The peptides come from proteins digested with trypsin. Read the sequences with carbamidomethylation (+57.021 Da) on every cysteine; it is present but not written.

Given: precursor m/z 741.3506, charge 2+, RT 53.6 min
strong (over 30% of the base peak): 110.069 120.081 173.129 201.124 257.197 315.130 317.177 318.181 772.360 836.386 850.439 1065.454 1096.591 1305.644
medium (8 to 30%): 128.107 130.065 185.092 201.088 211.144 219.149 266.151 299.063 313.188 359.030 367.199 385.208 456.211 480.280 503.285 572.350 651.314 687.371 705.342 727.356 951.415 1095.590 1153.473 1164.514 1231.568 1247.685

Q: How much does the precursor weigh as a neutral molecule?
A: Computed: 1480.687 Da. Method: (m/z − 1.00728) × 2.

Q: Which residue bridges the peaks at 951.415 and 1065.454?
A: A residue mass of 114.043, that of asparagine (N), matches the observed gap of 114.039.

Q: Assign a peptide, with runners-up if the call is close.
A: LGFVNDMSDLNEK
Probability: 99%

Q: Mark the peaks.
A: 120.081 imm(F); 318.181 b3; 503.285 y4; 705.342 y6; 836.386 y7; 951.415 y8; 1065.454 y9; 1164.514 y10

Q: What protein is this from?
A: Sacsin/Nov domain-containing protein (SMACR_02656, A0A8S9A0A3), residues 465 to 477.

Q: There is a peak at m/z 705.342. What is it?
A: m/z 705.342 = y6; the last 6 residues (SDLNEK), charge 1+.

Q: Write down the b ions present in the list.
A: b3.

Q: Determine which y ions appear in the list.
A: y4, y6, y7, y8, y9 and y10.